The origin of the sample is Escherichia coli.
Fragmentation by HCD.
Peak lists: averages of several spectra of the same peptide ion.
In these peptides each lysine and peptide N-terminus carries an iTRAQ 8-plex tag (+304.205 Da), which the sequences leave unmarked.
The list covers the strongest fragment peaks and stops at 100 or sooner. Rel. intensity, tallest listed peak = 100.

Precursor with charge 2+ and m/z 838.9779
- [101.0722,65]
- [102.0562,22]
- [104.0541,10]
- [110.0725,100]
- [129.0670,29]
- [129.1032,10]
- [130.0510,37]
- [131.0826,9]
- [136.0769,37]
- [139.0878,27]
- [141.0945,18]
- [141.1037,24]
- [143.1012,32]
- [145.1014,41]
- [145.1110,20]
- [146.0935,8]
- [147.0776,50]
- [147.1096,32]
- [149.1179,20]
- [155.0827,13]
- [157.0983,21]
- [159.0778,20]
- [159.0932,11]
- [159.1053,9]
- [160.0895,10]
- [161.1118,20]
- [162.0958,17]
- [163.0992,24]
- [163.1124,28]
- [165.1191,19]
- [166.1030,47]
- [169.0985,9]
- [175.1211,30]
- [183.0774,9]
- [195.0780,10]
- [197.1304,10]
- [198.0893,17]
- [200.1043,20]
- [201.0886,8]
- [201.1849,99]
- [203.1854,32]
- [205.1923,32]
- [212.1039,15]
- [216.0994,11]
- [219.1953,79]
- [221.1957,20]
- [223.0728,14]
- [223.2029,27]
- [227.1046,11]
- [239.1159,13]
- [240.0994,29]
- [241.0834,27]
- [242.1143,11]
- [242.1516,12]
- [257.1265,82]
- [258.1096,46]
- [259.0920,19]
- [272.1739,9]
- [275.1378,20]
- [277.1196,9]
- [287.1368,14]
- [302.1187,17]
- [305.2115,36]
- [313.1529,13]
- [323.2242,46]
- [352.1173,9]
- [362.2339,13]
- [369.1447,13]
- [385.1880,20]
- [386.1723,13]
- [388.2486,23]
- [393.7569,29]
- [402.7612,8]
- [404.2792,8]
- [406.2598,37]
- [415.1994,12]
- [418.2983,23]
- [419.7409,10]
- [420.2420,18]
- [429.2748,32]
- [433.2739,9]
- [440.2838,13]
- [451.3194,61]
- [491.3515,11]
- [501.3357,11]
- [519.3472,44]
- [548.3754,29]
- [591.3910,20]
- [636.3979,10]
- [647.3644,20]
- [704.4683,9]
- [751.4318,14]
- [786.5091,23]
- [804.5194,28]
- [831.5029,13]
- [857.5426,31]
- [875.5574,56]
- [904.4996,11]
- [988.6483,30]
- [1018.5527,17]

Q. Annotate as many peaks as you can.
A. y2-18 = 257.13; immonium Q = 101.07; b6 = 875.56; y1 = 147.08; y2-17 = 258.11; b2 = 519.35; b1 = 406.26; y1-17 = 130.05; tag ion = 305.21; b6-18 = 857.54; b7 = 988.65; y1-18 = 129.07; b5 = 804.52; b5-18 = 786.51; y2 = 275.14; y3-18 = 385.19; y3-17 = 386.17; a2 = 491.35; b2-18 = 501.34

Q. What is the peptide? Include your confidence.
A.
- TIALTAIQSAQQQ, probability 99%

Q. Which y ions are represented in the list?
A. y1 and y2.